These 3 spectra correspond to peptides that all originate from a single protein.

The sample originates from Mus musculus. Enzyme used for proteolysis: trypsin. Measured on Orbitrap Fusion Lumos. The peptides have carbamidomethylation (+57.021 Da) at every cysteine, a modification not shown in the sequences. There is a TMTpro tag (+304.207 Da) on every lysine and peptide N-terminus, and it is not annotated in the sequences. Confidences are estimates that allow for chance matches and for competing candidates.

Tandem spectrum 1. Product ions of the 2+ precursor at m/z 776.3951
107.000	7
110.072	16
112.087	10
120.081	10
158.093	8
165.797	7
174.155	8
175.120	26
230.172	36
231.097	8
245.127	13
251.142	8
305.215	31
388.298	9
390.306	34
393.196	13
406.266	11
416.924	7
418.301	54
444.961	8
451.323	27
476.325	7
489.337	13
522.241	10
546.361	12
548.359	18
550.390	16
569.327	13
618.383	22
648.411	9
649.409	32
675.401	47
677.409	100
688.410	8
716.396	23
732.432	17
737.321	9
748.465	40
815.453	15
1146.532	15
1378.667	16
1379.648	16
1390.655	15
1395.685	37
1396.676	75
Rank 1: TYFVNTEMSR
Match confidence: very high
Other possibilities: n/a
Assignments: 175.120 -> y1 | 393.196 -> y3 | 522.241 -> y4 | 737.321 -> y6 | 1146.532 -> y9 | 406.266 -> b1 | 569.327 -> b2 | 716.396 -> b3 | 815.453 -> b4 | 158.093 -> y1-NH3 | 245.127 -> y2-NH3 | 688.410 -> a3 | 112.087 -> Imm-R-NH3 | 120.081 -> Imm-F | 305.215 -> tag ion

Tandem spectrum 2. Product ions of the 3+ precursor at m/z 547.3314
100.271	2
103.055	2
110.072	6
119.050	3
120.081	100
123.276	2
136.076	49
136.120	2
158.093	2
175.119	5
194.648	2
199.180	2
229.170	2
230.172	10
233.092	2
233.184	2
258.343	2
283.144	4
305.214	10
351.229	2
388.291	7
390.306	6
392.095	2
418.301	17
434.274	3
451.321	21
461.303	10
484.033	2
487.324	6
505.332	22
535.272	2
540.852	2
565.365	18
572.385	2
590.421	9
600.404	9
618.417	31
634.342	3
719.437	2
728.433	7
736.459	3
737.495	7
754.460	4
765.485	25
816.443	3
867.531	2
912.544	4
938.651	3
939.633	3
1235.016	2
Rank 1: ISLFFYNK
Match confidence: very high
Other possibilities: n/a
Assignments: 451.321 -> y1 | 565.365 -> y2 | 728.433 -> y3 | 418.301 -> b1 | 505.332 -> b2 | 618.417 -> b3 | 765.485 -> b4 | 487.324 -> b2-H2O | 600.404 -> b3-H2O | 390.306 -> a1 | 590.421 -> a3 | 737.495 -> a4 | 120.081 -> Imm-F | 136.076 -> Imm-Y | 305.214 -> tag ion

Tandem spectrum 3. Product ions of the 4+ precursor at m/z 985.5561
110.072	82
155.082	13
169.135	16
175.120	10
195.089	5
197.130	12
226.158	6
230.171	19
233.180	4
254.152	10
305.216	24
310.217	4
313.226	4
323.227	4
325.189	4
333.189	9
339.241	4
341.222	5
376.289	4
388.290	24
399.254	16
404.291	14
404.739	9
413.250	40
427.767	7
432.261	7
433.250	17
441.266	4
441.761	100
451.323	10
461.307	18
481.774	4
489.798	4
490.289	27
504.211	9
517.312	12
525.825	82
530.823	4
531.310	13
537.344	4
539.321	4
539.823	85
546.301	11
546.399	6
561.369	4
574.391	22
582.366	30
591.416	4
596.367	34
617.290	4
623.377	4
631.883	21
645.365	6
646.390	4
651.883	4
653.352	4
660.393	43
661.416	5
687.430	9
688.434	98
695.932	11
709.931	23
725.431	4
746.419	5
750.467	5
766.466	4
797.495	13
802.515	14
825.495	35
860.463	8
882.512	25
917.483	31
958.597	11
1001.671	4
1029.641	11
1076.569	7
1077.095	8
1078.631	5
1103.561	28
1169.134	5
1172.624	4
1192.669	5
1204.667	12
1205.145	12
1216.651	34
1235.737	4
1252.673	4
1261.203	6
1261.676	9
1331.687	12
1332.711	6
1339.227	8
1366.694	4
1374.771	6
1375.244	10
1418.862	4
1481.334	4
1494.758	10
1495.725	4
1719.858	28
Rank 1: VGINHGPVIAGVIGAQKPQYDIWGNTVNVASR
Match confidence: very high
Other possibilities: n/a
Assignments: 175.120 -> y1 | 333.189 -> y3 | 432.261 -> y4 | 546.301 -> y5 | 645.365 -> y6 | 746.419 -> y7 | 860.463 -> y8 | 917.483 -> y9 | 1103.561 -> y10 | 1216.651 -> y11 | 1331.687 -> y12 | 1494.758 -> y13 | 1719.858 -> y15 | 1076.569 -> y16^2+ | 1261.203 -> y20^2+ | 1339.227 -> y22^2+ | 404.291 -> b1 | 461.307 -> b2 | 574.391 -> b3 | 688.434 -> b4 | 825.495 -> b5 | 413.250 -> b5^2+ | 882.512 -> b6 | 441.761 -> b6^2+ | 490.289 -> b7^2+ | 1078.631 -> b8 | 539.823 -> b8^2+ | 596.367 -> b9^2+ | 631.883 -> b10^2+ | 660.393 -> b11^2+ | 1418.862 -> b12 | 709.931 -> b12^2+ | 766.466 -> b13^2+ | 1252.673 -> y20-NH3^2+ | 404.739 -> b5-NH3^2+ | 433.250 -> b6-NH3^2+ | 481.774 -> b7-NH3^2+ | 530.823 -> b8-H2O^2+ | 531.310 -> b8-NH3^2+ | 623.377 -> b10-NH3^2+ | 651.883 -> b11-NH3^2+ | 376.289 -> a1 | 546.399 -> a3 | 797.495 -> a5 | 155.082 -> int(GP) | 169.135 -> int(PV-CO) | 195.089 -> int(HG) | 197.130 -> int(PV) | 254.152 -> int(GPV) | 310.217 -> int(PVI) | 341.222 -> int(VIAG) | 504.211 -> int(PQYD) | 537.344 -> int(PVIAGV) | 561.369 -> int(QK) | 110.072 -> Imm-H | 305.216 -> tag ion

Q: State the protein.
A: Adenylate cyclase type 2 (Adcy2, Q80TL1).

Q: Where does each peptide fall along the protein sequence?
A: ISLFFYNK (578-585), VGINHGPVIAGVIGAQKPQYDIWGNTVNVASR (998-1029), TYFVNTEMSR (1072-1081).

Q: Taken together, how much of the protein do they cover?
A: Residues covered: 50; residues in the protein: 1090; coverage: 5%.